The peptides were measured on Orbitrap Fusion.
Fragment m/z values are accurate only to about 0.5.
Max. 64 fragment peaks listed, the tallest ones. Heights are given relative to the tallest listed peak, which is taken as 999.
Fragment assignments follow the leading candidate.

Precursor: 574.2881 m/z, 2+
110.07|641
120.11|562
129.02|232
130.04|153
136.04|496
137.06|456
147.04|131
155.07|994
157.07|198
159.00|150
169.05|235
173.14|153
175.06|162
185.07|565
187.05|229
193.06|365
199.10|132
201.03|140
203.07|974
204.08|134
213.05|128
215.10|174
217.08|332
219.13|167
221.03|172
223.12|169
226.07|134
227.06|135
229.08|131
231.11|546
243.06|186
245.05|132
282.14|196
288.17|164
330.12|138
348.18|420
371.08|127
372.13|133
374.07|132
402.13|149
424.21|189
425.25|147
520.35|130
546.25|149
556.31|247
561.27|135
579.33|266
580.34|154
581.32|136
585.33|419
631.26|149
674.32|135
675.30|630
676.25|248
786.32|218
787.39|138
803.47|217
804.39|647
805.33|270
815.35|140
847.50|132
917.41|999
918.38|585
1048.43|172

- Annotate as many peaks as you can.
  136.04 (imm Y), 185.07 (y1), 203.07 (a2), 213.05 (b2-H2O), 231.11 (b2), 330.12 (y2-H2O), 348.18 (y2), 546.25 (a5), 556.31 (b5-H2O), 675.30 (y5), 676.25 (y5 13C), 786.32 (y6-H2O), 787.39 (y6-H2O 13C), 804.39 (y6), 805.33 (y6 13C), 917.41 (y7), 918.38 (y7 13C), 1048.43 (y8)

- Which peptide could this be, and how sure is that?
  {"VMLETPEYR(+10)": "almost certain, 99%"}

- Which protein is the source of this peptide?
  CYFIP-related Rac1 interactor A (CYRIA, Q9H0Q0), residues 232 to 240; number of other genes with the same peptide: 1.

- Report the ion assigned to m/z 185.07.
  m/z 185.07 is labelled y1, which refers to the last residue (R), charge 1+.

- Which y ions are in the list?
  y1, y2, y5, y6, y7 and y8.